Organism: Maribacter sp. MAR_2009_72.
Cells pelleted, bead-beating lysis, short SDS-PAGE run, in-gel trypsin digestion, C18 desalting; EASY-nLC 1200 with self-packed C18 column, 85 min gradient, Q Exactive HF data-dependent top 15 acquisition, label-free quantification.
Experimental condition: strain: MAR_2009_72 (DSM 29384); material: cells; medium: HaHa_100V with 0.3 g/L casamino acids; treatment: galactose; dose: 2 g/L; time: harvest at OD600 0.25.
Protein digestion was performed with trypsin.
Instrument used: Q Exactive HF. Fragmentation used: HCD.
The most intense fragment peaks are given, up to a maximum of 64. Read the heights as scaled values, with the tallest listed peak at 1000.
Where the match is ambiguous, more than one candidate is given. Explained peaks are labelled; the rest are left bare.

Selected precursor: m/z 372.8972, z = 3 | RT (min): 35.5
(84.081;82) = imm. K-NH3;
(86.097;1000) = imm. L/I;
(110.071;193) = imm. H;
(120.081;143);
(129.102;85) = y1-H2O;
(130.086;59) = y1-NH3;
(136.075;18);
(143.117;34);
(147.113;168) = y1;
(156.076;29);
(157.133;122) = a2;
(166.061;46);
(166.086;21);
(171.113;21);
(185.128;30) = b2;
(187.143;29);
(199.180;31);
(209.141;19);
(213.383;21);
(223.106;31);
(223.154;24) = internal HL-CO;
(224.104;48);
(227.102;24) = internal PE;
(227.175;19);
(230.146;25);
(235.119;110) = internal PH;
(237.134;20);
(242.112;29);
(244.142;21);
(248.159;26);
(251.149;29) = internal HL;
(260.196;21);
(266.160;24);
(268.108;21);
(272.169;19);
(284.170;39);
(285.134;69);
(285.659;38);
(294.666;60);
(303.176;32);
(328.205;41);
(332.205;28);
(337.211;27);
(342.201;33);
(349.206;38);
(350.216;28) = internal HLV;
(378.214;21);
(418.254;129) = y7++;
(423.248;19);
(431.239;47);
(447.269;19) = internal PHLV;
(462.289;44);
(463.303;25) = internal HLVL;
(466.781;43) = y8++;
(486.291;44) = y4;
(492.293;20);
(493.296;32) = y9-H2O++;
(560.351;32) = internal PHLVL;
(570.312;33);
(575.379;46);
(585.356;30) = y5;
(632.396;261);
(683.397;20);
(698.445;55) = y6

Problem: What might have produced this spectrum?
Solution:
1) LAPHLVLPEK (0.99)

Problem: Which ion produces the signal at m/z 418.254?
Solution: The ion observed at m/z 418.254 is y7++. It represents the last 7 residues (HLVLPEK), charge 2+.

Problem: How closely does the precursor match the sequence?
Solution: With a calculated m/z of 372.8974, the error comes to -0.5 ppm.